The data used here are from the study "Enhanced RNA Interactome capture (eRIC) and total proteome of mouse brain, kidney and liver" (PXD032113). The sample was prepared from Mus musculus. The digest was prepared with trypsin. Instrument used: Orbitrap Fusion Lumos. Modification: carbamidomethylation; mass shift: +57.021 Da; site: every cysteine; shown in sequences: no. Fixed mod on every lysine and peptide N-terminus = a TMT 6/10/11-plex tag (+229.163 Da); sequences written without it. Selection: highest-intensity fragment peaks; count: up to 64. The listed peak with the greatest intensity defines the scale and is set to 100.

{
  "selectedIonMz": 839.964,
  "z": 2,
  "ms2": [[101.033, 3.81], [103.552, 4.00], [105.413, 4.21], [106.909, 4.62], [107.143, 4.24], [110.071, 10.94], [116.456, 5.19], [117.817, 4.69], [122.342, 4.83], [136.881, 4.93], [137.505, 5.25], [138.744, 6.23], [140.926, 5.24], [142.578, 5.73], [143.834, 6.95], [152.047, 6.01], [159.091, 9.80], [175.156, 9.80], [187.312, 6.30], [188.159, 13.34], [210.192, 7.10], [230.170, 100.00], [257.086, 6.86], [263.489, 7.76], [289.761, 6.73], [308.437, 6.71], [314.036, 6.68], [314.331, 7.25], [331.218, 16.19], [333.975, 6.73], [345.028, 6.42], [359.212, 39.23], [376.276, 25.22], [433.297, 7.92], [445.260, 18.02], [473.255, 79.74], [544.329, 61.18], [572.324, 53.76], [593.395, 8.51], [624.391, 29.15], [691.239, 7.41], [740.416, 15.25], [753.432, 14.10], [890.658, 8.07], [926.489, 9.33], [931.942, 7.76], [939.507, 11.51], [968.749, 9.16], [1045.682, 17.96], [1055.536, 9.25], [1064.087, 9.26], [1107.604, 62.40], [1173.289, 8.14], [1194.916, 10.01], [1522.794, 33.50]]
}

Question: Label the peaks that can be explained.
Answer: y1 = 376.276, y3 = 624.391, y4 = 753.432, y5 = 939.507, y7 = 1107.604, b1 = 359.212, b2 = 473.255, b3 = 572.324, b5 = 740.416, b6 = 926.489, b7 = 1055.536, a1 = 331.218, a2 = 445.260, a3 = 544.329, imm. W = 159.091, tag ion = 230.170

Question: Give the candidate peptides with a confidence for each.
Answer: ENVPAWETFK
Confidence: very strong, 99%

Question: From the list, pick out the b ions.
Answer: b1, b2, b3, b5, b6 and b7.

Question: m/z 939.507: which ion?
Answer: The annotation at m/z 939.507 is y5, which stands for the last 5 residues (WETFK), charge 1+.